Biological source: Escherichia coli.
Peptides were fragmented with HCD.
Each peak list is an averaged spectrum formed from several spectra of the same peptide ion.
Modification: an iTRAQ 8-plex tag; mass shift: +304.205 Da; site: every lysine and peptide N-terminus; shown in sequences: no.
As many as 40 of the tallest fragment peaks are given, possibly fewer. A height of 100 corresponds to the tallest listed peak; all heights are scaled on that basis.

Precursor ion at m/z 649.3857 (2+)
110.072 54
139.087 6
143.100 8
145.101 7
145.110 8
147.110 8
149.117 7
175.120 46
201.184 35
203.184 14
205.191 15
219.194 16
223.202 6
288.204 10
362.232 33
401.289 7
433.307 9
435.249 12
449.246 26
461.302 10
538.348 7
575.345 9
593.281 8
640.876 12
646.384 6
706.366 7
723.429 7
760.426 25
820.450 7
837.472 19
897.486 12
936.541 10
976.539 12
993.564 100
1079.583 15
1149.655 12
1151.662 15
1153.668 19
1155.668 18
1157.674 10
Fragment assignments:
* 175.12 = y1
* 288.20 = y2
* 401.29 = y3
* 538.35 = y4
* 723.43 = y6
* 837.47 = y7
* 936.54 = y8
* 362.23 = b1
* 461.30 = b2
* 575.35 = b3
* 646.38 = b4
* 760.43 = b5
* 897.49 = b6
* 449.25 = b6++
* 820.45 = y7-NH3
* 433.31 = a2
* 640.88 = precursor-NH3++
* 110.07 = immonium H
Assignment: GVNANHIIR, 99%
Modifications: only the fixed ones
Elemental formula: C49[13C]7H96N19[15N]O15
Monoisotopic mass: 1296.7569 Da
Intensity explained: 47%
Bond coverage: 8 of 8
Protein: Glycerol kinase (glpK, P0A6F3)
Protein's organism: Escherichia coli
Order not shown by the fragments: none